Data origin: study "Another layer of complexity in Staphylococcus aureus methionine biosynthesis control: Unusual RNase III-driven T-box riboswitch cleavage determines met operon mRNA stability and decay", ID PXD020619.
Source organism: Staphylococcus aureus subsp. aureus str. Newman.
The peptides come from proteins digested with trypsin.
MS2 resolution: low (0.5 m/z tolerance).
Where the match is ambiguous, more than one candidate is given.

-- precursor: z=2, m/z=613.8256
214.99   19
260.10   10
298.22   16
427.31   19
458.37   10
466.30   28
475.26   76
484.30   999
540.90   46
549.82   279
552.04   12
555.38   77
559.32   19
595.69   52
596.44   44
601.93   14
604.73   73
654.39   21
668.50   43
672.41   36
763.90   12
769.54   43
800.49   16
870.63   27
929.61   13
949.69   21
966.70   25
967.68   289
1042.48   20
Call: GAMPTTIQELR(+10) (prob. 99%)
Mods: a heavy SILAC label on R11
Precursor error: +0.2 ppm
Share of listed intensity explained: 86%
Bond coverage: 8 of 10
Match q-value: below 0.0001
Species: Staphylococcus aureus
Observed mass: 1225.637 Da
Residues the ladder does not order: G1-A2, L10-R11
Annotated peaks: y3 427.31, b5 458.37, y8-H2O++ 475.26, y8++ 484.30, y9-H2O++ 540.90, y9++ 549.82, y4 555.38, b6 559.32, b7-H2O 654.39, y5 668.50, b7 672.41, y6 769.54, b8 800.49, y7 870.63, b9 929.61, y8-H2O 949.69, y8 967.68